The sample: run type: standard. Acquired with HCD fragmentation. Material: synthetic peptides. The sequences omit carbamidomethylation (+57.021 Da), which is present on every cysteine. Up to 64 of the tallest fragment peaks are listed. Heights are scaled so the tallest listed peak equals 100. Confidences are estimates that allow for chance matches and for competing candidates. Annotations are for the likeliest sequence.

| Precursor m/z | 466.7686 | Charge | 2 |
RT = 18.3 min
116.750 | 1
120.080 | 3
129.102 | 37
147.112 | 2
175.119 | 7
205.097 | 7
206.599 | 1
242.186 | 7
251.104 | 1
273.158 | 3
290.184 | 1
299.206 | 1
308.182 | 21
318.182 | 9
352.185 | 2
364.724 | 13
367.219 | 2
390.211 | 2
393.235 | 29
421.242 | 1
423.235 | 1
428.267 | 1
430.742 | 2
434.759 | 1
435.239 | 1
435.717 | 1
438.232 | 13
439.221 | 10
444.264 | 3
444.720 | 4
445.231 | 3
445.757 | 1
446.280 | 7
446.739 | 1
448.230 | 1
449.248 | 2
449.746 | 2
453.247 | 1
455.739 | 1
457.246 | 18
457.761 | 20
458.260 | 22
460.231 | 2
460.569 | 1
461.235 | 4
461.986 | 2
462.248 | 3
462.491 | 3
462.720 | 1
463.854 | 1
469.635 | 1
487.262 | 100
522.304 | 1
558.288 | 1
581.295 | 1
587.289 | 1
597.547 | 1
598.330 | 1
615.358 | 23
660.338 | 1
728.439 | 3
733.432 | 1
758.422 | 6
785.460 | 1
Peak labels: 175.119 y1+ +R | 390.211 y3+ +SQ | 487.262 y4+ +P | 615.358 y5+ +K | 308.182 y5++ | 728.439 y6+ +I | 364.724 y6++ | 785.460 y7+ +G | 393.235 y7++ | 205.097 b2+ +FG | 318.182 b3+ +I | 446.280 b4+ +K | 758.422 b7+ +PSQ | 598.330 y5-NH3+ | 428.267 b4-H2O+ | 290.184 a3+ | 457.761 p-H2O++ | 458.260 p-NH3++ | 242.186 internal IK | 299.206 internal GIK | 120.080 Imm-F
Peptide matches: {"FGIKPSQR": 0.99}
Calculated mass: 931.5240 Da | Precursor error: -1.4 ppm | Explained intensity: 66% | Bonds covered: 6 of 7 | Order not fixed by the main ion series: S6-Q7